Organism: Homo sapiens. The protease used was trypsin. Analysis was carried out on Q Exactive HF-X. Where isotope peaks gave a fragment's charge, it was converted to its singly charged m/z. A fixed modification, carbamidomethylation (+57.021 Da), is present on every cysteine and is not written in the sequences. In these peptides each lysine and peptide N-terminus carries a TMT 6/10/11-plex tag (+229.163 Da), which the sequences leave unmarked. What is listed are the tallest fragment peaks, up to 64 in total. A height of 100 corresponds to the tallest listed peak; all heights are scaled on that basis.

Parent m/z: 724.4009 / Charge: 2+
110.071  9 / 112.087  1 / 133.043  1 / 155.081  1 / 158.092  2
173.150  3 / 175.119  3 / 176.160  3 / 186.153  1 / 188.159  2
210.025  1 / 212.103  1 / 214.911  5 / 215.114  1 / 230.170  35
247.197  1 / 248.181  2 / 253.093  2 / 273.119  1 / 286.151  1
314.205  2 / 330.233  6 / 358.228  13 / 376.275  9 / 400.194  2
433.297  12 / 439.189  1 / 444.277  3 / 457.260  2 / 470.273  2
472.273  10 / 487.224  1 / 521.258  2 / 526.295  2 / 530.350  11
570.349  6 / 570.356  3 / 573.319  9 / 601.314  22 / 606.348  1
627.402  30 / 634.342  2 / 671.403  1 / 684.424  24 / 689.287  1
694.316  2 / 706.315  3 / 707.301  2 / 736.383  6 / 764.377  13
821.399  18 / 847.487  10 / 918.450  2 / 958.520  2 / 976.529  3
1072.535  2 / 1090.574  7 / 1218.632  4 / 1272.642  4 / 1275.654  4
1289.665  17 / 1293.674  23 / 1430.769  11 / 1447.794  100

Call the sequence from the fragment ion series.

Since the precursor at m/z 724.4009 has charge 2+, its neutral mass is 1446.787 Da.

y fragments, read from the C-terminus, starting with one water and one proton (19.018):
y1 376.275: +357.257 = K(+229.16)
y2 433.297: +57.022 = G
y3 530.350: +97.053 = P
y4 627.402: +97.052 = P
y5 684.424: +57.022 = G
y6 847.487: +163.063 = Y
y7 976.529: +129.042 = E
y8 1090.574: +114.045 = N
Going from the last y ion to the whole peptide (MH+): 357.22 = Q with the terminal +229.16

From the N-terminus, the b series, with one proton (1.007) as its origin:
b1 358.228: +357.221 = Q with the terminal +229.16
b2 472.273: +114.045 = N
b3 601.314: +129.041 = E
b4 764.377: +163.063 = Y
b5 821.399: +57.022 = G
b6 918.450: +97.051 = P
b8 1072.535: +154.085 = tentatively G + P, order unknown
Whole peptide (MH+, less water) minus the last b ion: 357.25 = K(+229.16)

QNEYGPPGK is the matched peptide, and its calculated mass is 1446.787 Da.

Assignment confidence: confident
Fragment assignments: 155.081 int(GP), 230.170 tag ion, 314.205 y4++, 330.233 a1, 358.228 b1, 376.275 y1, 433.297 y2, 444.277 a2, 472.273 b2, 530.350 y3, 573.319 a3, 601.314 b3, 627.402 y4, 684.424 y5, 736.383 a4, 764.377 b4, 821.399 b5, 847.487 y6, 918.450 b6, 958.520 y7-H2O, 976.529 y7, 1072.535 b8, 1090.574 y8, 1447.794 precursor